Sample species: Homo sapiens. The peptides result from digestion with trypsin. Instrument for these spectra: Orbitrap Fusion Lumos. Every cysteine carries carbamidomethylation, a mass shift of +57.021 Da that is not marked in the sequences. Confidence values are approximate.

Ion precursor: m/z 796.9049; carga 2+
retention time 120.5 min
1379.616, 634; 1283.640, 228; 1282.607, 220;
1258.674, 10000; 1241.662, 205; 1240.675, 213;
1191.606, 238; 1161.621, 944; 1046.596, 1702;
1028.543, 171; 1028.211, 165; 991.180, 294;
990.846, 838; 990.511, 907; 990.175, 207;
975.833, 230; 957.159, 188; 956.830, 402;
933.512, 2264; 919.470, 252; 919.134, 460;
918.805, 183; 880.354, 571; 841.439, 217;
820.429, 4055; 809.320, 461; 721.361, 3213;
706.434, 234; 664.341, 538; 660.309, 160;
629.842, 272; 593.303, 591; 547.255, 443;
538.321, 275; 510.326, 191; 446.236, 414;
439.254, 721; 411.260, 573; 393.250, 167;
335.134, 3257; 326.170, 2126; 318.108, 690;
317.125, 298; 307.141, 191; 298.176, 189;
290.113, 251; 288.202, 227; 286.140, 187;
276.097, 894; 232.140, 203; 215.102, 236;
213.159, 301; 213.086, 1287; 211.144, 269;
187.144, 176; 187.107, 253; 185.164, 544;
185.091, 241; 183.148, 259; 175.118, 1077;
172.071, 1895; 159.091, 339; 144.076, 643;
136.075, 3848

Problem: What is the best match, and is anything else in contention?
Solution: {"NGYPDLIVGAFGVDR": "confident"}

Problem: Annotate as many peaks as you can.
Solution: 175.118 is y1, 446.236 is y4, 593.303 is y5, 664.341 is y6, 721.361 is y7, 820.429 is y8, 933.512 is y9, 1046.596 is y10, 1161.621 is y11, 1258.674 is y12, 629.842 is y12^2, 172.071 is b2, 335.134 is b3, 1240.675 is y12-H2O, 317.125 is b3-H2O, 318.108 is b3-NH3, 144.076 is a2, 307.141 is a3, 185.091 is int. PD-CO, 185.164 is int. IV-CO, 187.107 is int. VD-CO, 213.086 is int. PD, 213.159 is int. IV, 215.102 is int. VD, 326.170 is int. PDL, 439.254 is int. PDLI, 538.321 is int. PDLIV, 136.075 is immonium Y

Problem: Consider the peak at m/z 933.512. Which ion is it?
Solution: m/z 933.512 is y9: the last 9 residues (IVGAFGVDR), charge 1+.

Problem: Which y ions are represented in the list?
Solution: y1, y4, y5, y6, y7, y8, y9, y10, y11 and y12.